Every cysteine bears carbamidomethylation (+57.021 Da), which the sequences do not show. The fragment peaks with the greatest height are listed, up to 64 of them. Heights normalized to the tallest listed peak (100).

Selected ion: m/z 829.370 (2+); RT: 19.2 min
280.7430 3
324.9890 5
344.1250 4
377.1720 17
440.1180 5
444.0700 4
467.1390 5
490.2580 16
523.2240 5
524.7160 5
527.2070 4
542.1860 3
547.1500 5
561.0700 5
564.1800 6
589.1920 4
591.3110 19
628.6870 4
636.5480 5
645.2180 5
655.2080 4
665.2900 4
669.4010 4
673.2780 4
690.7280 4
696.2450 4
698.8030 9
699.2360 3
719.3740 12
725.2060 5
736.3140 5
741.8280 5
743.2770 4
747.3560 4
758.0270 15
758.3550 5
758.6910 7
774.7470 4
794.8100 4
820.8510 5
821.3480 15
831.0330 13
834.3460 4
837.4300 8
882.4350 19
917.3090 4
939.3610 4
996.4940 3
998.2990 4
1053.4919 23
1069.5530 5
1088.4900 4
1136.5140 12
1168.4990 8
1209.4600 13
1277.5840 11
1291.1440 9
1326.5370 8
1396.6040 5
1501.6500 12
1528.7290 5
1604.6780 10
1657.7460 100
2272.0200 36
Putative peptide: FNNNDGNYQTIDSR
Assignment confidence: secure
Mods: none | Chemical formula: C68H100N22O27 | Monoisotopic mass: 1656.7128 Da | Share of listed intensity explained: 24% | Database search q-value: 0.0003 | From protein: TonB-linked outer membrane protein, SusC/RagA family (SAMN05444388_10228, A0A1M5IBV6) | Protein positions: 558-571 | Species: Flavobacterium johnsoniae | Precursor neutral mass: 1656.725 Da | Peptide ends: one end was not made by the enzyme | Order taken from the database: F1-N2, N3-D5, S13-R14
Marked peaks:
280.7430 3 = n/a
324.9890 5 = n/a
344.1250 4 = n/a
377.1720 17 = y3
440.1180 5 = n/a
444.0700 4 = n/a
467.1390 5 = n/a
490.2580 16 = y4
523.2240 5 = n/a
524.7160 5 = n/a
527.2070 4 = n/a
542.1860 3 = n/a
547.1500 5 = n/a
561.0700 5 = n/a
564.1800 6 = n/a
589.1920 4 = n/a
591.3110 19 = y5
628.6870 4 = n/a
636.5480 5 = n/a
645.2180 5 = b6-NH3
655.2080 4 = n/a
665.2900 4 = n/a
669.4010 4 = n/a
673.2780 4 = n/a
690.7280 4 = n/a
696.2450 4 = n/a
698.8030 9 = y12²⁺
699.2360 3 = n/a
719.3740 12 = y6
725.2060 5 = n/a
736.3140 5 = n/a
741.8280 5 = n/a
743.2770 4 = n/a
747.3560 4 = n/a
758.0270 15 = n/a
758.3550 5 = n/a
758.6910 7 = n/a
774.7470 4 = n/a
794.8100 4 = n/a
820.8510 5 = precursor-NH3²⁺
821.3480 15 = n/a
831.0330 13 = n/a
834.3460 4 = n/a
837.4300 8 = n/a
882.4350 19 = y7
917.3090 4 = n/a
939.3610 4 = b8
996.4940 3 = y8
998.2990 4 = n/a
1053.4919 23 = y9
1069.5530 5 = n/a
1088.4900 4 = n/a
1136.5140 12 = n/a
1168.4990 8 = n/a
1209.4600 13 = n/a
1277.5840 11 = n/a
1291.1440 9 = n/a
1326.5370 8 = n/a
1396.6040 5 = b12
1501.6500 12 = n/a
1528.7290 5 = n/a
1604.6780 10 = n/a
1657.7460 100 = n/a
2272.0200 36 = n/a

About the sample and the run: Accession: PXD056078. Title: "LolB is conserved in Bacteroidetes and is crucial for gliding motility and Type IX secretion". Organism of origin: Flavobacterium johnsoniae. Proteins were cut into peptides with trypsin. These spectra were measured on timsTOF Pro.